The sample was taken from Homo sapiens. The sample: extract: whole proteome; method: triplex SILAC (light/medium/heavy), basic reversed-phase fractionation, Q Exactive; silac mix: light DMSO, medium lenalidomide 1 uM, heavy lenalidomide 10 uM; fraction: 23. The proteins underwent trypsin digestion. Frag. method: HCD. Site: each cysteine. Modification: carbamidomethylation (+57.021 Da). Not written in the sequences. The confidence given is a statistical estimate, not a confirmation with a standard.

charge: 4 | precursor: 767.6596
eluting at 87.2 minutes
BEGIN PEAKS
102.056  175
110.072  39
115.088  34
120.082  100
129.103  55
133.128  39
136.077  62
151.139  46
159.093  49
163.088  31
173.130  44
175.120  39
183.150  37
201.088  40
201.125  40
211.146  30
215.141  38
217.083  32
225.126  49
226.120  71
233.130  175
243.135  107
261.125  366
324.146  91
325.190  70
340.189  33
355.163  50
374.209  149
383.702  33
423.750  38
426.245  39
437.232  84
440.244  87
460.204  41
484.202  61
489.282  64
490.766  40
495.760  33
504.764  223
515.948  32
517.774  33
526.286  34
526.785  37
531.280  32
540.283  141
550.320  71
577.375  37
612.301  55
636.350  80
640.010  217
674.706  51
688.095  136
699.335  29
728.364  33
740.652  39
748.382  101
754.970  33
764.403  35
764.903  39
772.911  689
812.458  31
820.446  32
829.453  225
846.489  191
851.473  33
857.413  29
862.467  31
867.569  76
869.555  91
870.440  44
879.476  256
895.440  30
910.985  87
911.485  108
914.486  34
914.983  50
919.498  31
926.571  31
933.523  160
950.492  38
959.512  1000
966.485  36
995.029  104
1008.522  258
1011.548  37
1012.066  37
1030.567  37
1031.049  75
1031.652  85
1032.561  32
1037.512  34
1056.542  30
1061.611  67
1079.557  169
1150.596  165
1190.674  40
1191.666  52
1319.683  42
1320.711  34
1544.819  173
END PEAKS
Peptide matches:
#1 WHLLSELEAAPYLPQEEKSPLFSVQR - 0.99
PTMs: none; Elemental formula: C142H215N35O41; Theoretical neutral mass: 3066.5815 Da; Mass error: +9.1 ppm; Explained intensity: 77%; Backbone bonds with an ion: 17 of 25; Observed mass: 3066.609 Da
Annotation:
102.056 imm E
110.072 imm H
120.082 imm F
136.077 imm Y
159.093 imm W
173.130 int(LS-CO)
175.120 y1
183.150 int(LP-CO)
201.088 int(EA)
201.125 int(LS)
211.146 int(LP)
215.141 int(EL-CO)
217.083 int(SE)
225.126 int(EL-H2O)
226.120 int(PQ)
233.130 int(PY-CO)
243.135 int(EL)
261.125 int(PY)
324.146 b2
355.163 int(PQE)
374.209 int(PYL)
383.702 b6^2
423.750 y7^2
437.232 b3
440.244 b7^2
489.282 y4
495.760 b8-H2O^2
504.764 b8^2
531.280 b9-H2O^2
540.283 b9^2
550.320 b4
612.301 int(PQEEK)
636.350 y5
640.010 y16^3
699.335 int(PQEEKS)
728.364 int(PYLPQE)
748.382 b6-H2O
764.403 y13-NH3^2
764.903 y13-NH3^2 isotope
772.911 y13^2
820.446 y14-H2O^2
829.453 y14^2
846.489 y7
879.476 b7
910.985 y15^2
911.485 y15^2 isotope
933.523 y8
959.512 y16^2
995.029 y17^2
1008.522 b8
1061.611 y9
1079.557 b9
1150.596 b10
1544.819 y13